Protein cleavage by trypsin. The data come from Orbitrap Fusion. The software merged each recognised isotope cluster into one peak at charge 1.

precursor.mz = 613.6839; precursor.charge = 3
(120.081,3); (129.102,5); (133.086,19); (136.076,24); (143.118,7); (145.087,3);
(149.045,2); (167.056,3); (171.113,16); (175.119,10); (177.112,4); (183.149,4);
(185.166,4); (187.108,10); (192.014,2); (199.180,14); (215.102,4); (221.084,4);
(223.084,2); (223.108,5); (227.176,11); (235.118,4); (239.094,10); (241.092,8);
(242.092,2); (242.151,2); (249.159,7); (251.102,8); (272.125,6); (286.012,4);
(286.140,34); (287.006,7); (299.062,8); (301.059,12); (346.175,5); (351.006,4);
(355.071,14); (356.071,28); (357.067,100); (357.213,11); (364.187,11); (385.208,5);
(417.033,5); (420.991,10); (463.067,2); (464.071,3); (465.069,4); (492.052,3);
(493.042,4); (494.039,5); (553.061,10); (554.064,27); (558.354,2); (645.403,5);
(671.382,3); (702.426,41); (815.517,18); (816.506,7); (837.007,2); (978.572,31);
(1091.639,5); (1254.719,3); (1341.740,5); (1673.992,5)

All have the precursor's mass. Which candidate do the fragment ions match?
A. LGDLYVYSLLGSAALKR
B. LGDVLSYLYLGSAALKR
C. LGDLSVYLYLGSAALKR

B

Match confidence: confident, 99%
Matched peaks: 136.08 [imm Y]; 143.12 [a2+]; 171.11 [b2+]; 175.12 [y1+]; 272.13 [internal GDV]; 286.14 [b3+]; 346.18 [internal LSY-H2O]; 357.21 [a4+]; 364.19 [internal LSY]; 385.21 [b4+]; 645.40 [y6+]; 671.38 [y12++]; 702.43 [y7+]; 815.52 [y8+]; 978.57 [y9+]; 1254.72 [y11+]; 1341.74 [y12+]